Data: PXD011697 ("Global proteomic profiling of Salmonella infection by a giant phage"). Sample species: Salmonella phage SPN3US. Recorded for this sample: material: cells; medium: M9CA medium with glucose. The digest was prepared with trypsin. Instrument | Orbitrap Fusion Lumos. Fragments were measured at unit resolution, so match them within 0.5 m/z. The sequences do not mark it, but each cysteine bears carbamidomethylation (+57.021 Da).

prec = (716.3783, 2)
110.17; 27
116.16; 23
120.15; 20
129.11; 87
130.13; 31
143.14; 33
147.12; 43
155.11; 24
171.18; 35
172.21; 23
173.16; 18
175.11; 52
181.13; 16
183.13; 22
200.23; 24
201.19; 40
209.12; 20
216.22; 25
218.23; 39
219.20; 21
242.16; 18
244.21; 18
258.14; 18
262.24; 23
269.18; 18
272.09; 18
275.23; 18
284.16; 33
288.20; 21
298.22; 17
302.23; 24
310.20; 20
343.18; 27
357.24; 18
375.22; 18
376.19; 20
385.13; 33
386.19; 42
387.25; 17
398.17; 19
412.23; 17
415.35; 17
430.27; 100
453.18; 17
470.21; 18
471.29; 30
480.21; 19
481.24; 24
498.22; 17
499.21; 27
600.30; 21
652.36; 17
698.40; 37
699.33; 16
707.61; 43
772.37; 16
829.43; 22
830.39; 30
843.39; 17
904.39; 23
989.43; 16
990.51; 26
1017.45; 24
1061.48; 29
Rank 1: KFVDVAGDGLPADK [99%]
Modified residues: none | Elemental formula: C64H102N16O21 | Calculated monoisotopic mass: 1430.7405 Da | Precursor error: +1.0 ppm | Matched intensity: 28% | Cleavages seen: 8 of 13 | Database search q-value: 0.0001 | Source protein: ribonuclease H (SPN3US_0207, G5DEV0) | Precursor neutral mass: 1430.742 Da
Peak identities: 430.27 [y4+], 129.11 [y1-H2O+], 147.12 [y1+], 707.61 [precursor-H2O++], 262.24 [y2+], 600.30 [y6+], 120.15 [Imm-F], 258.14 [b2-H2O+], 357.24 [b3-H2O+], 244.21 [y2-H2O+], 375.22 [b3+], 412.23 [y4-H2O+], 843.39 [y9+], 652.36 [y13++], 772.37 [y8+]